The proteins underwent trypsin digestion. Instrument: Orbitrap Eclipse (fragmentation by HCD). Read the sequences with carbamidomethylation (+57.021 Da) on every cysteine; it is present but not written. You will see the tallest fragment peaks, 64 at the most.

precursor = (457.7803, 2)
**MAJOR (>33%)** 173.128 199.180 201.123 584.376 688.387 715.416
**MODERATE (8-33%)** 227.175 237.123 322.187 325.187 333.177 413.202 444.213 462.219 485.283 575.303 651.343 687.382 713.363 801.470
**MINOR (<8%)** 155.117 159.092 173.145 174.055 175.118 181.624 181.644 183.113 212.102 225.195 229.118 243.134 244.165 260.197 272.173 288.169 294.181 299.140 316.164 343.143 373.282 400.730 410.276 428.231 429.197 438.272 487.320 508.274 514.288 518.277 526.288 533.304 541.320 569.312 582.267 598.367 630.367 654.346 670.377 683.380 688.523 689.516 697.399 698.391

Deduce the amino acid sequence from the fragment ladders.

Given a precursor m/z of 457.7803 and a charge of 2+, the neutral mass equals 913.546 Da.

y series (read from the C-terminus; start 19.018, water plus a proton):
y ion 333.177: +314.159 = a gap that may be K + W (this step gives no order)
y ion 462.219: +129.042 = E
y ion 575.303: +113.084 = L/I
y ion 688.387: +113.084 = L/I
y ion 801.470: +113.083 = L/I
Last y ion to whole peptide (MH+): 113.08 = L/I

Reading, N- to C-terminus: LLLLE<314.159> (unresolved stretches are given as masses). Each L may be isoleucine.

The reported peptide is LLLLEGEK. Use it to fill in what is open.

314.159 Da is GEK, whose residues add up to 314.159.
Total: 913.548 Da calculated, 913.546 Da from the precursor.

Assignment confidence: 0.99
Ion assignments: 333.177 (y3), 462.219 (y4), 575.303 (y5), 688.387 (y6), 801.470 (y7), 227.175 (b2), 444.213 (y4-18), 670.377 (y6-18), 199.180 (a2), 429.197 (int(LEGE))